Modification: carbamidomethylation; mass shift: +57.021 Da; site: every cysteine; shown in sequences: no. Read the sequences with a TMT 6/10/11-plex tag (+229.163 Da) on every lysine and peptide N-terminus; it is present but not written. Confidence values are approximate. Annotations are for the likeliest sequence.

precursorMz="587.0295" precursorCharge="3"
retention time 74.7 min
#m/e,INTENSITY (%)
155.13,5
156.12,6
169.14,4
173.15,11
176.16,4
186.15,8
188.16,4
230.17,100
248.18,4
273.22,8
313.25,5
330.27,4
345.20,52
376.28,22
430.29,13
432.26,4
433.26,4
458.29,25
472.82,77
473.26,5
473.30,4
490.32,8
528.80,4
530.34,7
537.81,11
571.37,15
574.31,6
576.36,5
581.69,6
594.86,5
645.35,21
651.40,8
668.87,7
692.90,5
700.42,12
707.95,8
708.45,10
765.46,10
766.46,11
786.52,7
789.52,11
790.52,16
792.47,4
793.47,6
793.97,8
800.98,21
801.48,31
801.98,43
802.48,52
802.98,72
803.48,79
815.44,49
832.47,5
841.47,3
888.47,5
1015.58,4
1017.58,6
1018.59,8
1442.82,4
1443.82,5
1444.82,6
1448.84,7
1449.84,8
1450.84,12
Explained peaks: 376.28 [y1] | 490.32 [y2] | 472.82 [y4(2+)] | 530.34 [y5(2+)] | 594.86 [y6(2+)] | 651.40 [y7(2+)] | 707.95 [y8(2+)] | 345.20 [b1] | 458.29 [b2] | 571.37 [b3] | 700.42 [b4] | 815.44 [b5] | 473.30 [y2-17] | 430.29 [a2] | 230.17 [cleaved tag] | 708.45 [y8(2+) isotope]
First choice: DILEDKPNK [confident, 99%]
PTMs: only the fixed ones
Mass error: +9.7 ppm
Backbone bonds with an ion: 7 of 8
Source protein: Molybdopterin oxidoreductase (Dhaf_3471, B8FQ28)
Protein positions: 466-474
Protein's organism: Desulfitobacterium hafniense
Measured neutral mass: 1758.067 Da
Residues the ladder does not order: K6-P7

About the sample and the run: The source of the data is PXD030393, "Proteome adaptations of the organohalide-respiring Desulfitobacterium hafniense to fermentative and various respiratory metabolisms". Derived from Desulfitobacterium hafniense DCB-2. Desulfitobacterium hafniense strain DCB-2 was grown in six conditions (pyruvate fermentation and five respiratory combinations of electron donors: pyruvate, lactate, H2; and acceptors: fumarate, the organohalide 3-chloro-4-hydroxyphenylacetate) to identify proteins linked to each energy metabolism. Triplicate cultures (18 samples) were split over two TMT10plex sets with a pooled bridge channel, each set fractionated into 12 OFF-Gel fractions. Sample conditions: strain: DCB-2; material: cells; extract: OFF-Gel peptide fraction; fraction: 02. Peptides were produced with trypsin as the protease. MS2 spectra: HCD, acquired on Orbitrap Fusion Lumos.